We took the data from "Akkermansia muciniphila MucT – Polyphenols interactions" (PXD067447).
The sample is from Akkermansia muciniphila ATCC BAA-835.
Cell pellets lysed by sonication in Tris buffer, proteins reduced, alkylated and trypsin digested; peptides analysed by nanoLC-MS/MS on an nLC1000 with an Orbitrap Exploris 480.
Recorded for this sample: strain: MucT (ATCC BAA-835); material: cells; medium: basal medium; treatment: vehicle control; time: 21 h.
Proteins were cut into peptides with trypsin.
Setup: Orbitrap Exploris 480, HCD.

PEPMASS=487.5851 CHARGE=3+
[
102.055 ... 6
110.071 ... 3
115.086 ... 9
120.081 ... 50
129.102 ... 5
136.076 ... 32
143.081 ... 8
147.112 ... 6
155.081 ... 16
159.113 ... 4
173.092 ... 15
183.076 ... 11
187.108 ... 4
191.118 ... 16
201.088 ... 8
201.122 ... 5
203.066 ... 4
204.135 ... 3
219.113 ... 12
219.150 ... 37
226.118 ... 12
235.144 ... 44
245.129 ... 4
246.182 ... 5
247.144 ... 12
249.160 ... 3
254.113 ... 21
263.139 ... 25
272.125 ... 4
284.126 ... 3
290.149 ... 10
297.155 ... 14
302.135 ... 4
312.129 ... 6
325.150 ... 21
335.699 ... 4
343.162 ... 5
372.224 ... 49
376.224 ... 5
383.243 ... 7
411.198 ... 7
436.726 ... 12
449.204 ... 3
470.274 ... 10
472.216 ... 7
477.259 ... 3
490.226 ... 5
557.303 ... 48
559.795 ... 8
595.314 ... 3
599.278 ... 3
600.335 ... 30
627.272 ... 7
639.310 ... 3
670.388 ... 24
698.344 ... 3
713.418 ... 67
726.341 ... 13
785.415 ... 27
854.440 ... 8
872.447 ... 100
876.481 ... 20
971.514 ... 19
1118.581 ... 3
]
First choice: EAAAFVSDISSHVK
Confidence in the match: 99%
Modifications: none
Formula: C64H101N17O22
Calculated mass: 1459.7307 Da
Mass error: +1.9 ppm
Matched intensity: 63%
Bonds covered: 12 of 13
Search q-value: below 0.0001
Source protein: Phosphoribosylformylglycinamidine cyclo-ligase (Amuc_0457, B2UNI3)
Position in protein: 16-29
Measured neutral mass: 1459.733 Da
Fragment assignments: a1+ at 102.055, Imm-H at 110.071, int AA-CO at 115.086, Imm-F at 120.081, y1-H2O+ at 129.102, int AA at 143.081, y1+ at 147.112, int VS-CO at 159.113, a2+ at 173.092, b2-H2O+ at 183.076, int VS at 187.108, int AF-CO at 191.118, b2+ at 201.088, int IS at 201.122, int SD at 203.066, int AF at 219.113, int FV-CO at 219.150, y2+ at 246.182, int FV at 247.144, b3-H2O+ at 254.113, b3+ at 272.125, int VSD-H2O at 284.126, int AAF at 290.149, int VSD at 302.135, int SSH at 312.129, b4-H2O+ at 325.150, y6++ at 335.699, b4+ at 343.162, y3+ at 383.243, int SSHV at 411.198, y8++ at 436.726, int FVSD at 449.204, y4+ at 470.274, b5-H2O+ at 472.216, y9-H2O++ at 477.259, b5+ at 490.226, y5+ at 557.303, y10++ at 559.795, y11++ at 595.314, b12-H2O++ at 599.278, y6+ at 670.388, y7+ at 785.415, y8-H2O+ at 854.440, y8+ at 872.447, y9+ at 971.514, y10+ at 1118.581
Likely co-fragmented peptide: VYLLDPAGK, charge 2, m/z 488.28; its peaks: y2+ at 204.135, b2+ at 263.139, y4+ at 372.224, b3+ at 376.224, y6+ at 600.335, y7+ at 713.418, y8+ at 876.481